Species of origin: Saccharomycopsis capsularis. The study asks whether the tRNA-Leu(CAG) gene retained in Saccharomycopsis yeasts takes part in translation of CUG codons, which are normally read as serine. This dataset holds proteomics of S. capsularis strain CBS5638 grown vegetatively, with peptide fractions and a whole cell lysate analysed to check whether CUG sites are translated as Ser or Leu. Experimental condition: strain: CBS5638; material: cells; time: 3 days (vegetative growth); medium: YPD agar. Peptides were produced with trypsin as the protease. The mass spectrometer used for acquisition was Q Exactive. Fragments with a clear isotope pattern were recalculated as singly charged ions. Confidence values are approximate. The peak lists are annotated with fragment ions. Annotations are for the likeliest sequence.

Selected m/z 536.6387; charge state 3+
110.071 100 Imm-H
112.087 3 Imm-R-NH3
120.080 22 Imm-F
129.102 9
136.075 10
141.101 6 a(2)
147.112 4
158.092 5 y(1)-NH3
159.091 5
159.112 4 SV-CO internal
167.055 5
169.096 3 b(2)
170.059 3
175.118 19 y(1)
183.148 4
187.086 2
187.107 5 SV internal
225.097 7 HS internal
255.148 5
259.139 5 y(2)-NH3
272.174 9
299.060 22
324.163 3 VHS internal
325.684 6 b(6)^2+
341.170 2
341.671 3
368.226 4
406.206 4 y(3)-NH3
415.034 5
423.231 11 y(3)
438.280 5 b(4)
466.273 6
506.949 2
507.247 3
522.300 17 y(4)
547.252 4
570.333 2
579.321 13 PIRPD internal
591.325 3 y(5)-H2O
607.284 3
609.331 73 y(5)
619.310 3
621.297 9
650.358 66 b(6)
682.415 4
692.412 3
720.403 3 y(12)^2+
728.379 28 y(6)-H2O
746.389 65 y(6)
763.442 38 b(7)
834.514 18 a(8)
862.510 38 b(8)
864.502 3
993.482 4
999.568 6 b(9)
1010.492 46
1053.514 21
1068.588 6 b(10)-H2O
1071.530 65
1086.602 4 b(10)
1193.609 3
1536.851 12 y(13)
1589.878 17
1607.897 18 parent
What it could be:
#1 APIRPDIVHSVFTR (prob. 99%)
PTMs: none
Elemental formula: C73H118N22O19
Precursor mass error: -0.1 ppm
Bond coverage: 10 of 13
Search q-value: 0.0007
Source protein: L2 (DASC09_023710, A0AAV5QK44)
Protein positions: 29-42
Stretches of unproven order: I3-R4, P5-D6, F12-T13